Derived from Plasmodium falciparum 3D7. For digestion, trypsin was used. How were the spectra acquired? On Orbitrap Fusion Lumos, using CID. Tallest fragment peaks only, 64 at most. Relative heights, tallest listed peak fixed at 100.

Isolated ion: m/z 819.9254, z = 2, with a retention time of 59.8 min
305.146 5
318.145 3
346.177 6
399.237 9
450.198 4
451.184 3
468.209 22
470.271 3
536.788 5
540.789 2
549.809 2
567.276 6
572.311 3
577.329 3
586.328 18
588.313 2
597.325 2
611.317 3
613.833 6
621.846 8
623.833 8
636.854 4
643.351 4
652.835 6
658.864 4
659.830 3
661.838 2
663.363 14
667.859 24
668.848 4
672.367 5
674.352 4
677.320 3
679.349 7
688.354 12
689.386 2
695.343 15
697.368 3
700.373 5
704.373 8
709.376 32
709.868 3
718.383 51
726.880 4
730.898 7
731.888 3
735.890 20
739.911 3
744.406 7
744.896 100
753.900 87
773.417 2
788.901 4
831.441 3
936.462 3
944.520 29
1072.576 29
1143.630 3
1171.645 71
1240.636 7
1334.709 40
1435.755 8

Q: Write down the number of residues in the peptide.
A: 14 amino acid residues.

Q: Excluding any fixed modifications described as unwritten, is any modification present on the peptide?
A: No reportable modification.

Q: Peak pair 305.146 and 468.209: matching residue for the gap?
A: A residue mass of 163.063, that of tyrosine (Y), matches the observed gap of 163.063.

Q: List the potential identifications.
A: LERPFTSIQVYTAN - 99%

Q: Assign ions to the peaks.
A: y3 at 305.15, PFT internal at 346.18, b3 at 399.24, y4-H2O at 450.20, y4-NH3 at 451.18, y4 at 468.21, b9(2+) at 536.79, y5 at 567.28, b10-H2O(2+) at 577.33, b10(2+) at 586.33, b5 at 643.35, b11(2+) at 667.86, PFTSIQ internal at 674.35, y6-H2O at 677.32, y6 at 695.34, b12-H2O(2+) at 709.38, b12-NH3(2+) at 709.87, b12(2+) at 718.38, b6 at 744.41, b13-H2O(2+) at 744.90, b13(2+) at 753.90, b7 at 831.44, b8 at 944.52, b9 at 1072.58, b10 at 1171.65, y11 at 1240.64, b11 at 1334.71, b12 at 1435.76

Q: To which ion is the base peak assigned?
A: It is b13-H2O(2+) at m/z 744.896: the first 13 residues (LERPFTSIQVYTA), charge 2+ after loss of water.

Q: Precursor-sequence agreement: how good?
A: theoretical_mz=819.9279; error=-3.1 ppm.